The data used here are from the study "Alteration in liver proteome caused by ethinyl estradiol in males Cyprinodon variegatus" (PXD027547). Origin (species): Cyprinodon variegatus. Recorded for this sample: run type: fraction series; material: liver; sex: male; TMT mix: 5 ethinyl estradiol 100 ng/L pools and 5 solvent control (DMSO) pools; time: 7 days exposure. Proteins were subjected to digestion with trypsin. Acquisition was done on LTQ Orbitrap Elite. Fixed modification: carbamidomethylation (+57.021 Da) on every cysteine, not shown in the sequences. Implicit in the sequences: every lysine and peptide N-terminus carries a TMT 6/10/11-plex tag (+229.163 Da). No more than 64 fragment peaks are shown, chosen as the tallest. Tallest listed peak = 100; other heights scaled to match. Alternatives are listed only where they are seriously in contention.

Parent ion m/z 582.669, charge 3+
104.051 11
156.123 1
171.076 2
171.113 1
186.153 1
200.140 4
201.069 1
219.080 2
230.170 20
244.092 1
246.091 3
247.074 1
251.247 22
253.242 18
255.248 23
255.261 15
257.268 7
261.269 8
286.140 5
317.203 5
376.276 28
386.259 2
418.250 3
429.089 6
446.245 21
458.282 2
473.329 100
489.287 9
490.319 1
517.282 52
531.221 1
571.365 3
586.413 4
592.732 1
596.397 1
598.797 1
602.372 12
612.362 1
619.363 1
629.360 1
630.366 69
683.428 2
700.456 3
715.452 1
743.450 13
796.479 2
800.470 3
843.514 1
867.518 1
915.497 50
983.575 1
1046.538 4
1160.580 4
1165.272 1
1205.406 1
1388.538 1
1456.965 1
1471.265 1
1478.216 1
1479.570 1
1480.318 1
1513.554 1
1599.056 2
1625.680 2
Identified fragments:
mz,ion
376.276,y1 +K
473.329,y2 +P
586.413,y3 +L
700.456,y4 +N
317.203,b1 +S
446.245,b2 +E
517.282,b3 +A
630.366,b4 +I
743.450,b5 +I
800.470,b6 +G
915.497,b7 +D
1046.538,b8 +M
1160.580,b9 +N
683.428,y4-NH3
418.250,a2
489.287,a3
602.372,a4
715.452,a5
171.113,IG internal
219.080,DM-CO internal
246.091,MN internal
247.074,DM internal
286.140,IGD internal
104.051,imm M
230.170,tag ion
Top hit: SEAIIGDMNLPK (99%)
Modifications: only the fixed ones
Elemental formula: C71[13C]8H134N16[15N]2O23S
Calculated monoisotopic mass: 1744.9799 Da
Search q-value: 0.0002
Protein match: Aldo-keto reductase family 7, member A3 (aflatoxin aldehyde reductase) (A0A3Q2GI98)
Protein positions: 80-91
Stretches of unproven order: none